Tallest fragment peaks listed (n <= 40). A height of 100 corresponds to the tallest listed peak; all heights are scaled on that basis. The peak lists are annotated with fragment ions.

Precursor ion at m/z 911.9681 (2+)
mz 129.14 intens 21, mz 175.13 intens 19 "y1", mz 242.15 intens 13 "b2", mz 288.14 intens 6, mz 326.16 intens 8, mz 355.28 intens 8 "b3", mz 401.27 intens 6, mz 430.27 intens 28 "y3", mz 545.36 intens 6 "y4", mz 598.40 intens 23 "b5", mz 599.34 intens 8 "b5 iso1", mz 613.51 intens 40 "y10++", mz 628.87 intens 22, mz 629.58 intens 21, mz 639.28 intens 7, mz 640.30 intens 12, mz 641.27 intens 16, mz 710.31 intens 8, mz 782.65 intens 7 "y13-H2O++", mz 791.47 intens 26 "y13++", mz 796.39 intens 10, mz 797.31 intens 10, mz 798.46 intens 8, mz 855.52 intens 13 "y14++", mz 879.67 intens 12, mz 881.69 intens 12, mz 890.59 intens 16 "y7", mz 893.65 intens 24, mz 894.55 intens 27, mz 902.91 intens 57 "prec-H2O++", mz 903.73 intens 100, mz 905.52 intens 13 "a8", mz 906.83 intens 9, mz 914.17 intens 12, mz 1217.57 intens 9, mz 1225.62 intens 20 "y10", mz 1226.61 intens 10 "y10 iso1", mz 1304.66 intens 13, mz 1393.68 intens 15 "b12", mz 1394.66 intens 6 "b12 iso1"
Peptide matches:
1. IKIQDSFTSEEDRVR, probability 0.99
Modified residues: none
Chemical formula: C77H127N23O28
Calculated mass: 1821.9221 Da
Mass error: -0.2 ppm
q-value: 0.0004
Source protein: Partitioning defective 3 homolog (Pard3, Q99NH2)
Residues: 1037-1051
Observed mass: 1821.922 Da
Residues the ladder does not order: Q4-D5, S6-T8, S9-E11, R13-V14

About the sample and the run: The sample was prepared from Mus musculus. Sample conditions: strain: TX1072 female embryonic stem cell line or derived clone; material: embryonic stem cell nuclear extract; extract: anti-FLAG immunoprecipitation, on-bead digest. Proteolysis was carried out with trypsin. Mass spectrometer Orbitrap Fusion, fragmentation HCD. Fragment m/z values are accurate only to about 0.5.